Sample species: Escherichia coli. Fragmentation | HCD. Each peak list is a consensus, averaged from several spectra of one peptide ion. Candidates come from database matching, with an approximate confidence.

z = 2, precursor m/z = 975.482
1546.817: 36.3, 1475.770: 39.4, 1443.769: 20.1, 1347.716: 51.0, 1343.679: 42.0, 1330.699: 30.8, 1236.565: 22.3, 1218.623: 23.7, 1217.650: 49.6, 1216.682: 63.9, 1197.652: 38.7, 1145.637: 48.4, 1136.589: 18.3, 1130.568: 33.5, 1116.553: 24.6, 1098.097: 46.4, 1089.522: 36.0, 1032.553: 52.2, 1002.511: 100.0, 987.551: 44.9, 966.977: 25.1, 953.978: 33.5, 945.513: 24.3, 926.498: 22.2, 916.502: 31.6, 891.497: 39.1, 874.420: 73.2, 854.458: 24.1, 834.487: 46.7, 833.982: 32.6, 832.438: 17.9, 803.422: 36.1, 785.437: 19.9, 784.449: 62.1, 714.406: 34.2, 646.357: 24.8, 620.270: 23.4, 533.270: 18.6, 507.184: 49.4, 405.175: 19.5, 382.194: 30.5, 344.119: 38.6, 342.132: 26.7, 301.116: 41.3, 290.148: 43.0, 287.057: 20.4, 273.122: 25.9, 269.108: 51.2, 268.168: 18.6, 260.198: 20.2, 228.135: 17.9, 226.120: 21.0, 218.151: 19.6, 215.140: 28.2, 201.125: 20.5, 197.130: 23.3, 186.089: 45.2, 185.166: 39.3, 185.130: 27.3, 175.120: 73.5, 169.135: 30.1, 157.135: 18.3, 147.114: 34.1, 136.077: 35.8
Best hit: GQSMAQMALSWLLKDDR - 0.99
Monoisotopic mass: 1948.9499 Da | Protein match: L-glyceraldehyde 3-phosphate reductase (gpr, Q46851) | Order not fixed by the main ion series: G1-Q2, W11-L12
Peak assignments: 175.120 y1; 186.089 b2; 273.122 b3; 290.148 y2; 405.175 y3; 533.270 y4; 646.357 y5; 945.513 y7; 966.977 parent-NH3 2+; 1032.553 y8; 1145.637 y9; 1216.682 y10; 1330.699 y11-NH3; 1347.716 y11; 1475.770 y12; 1546.817 y13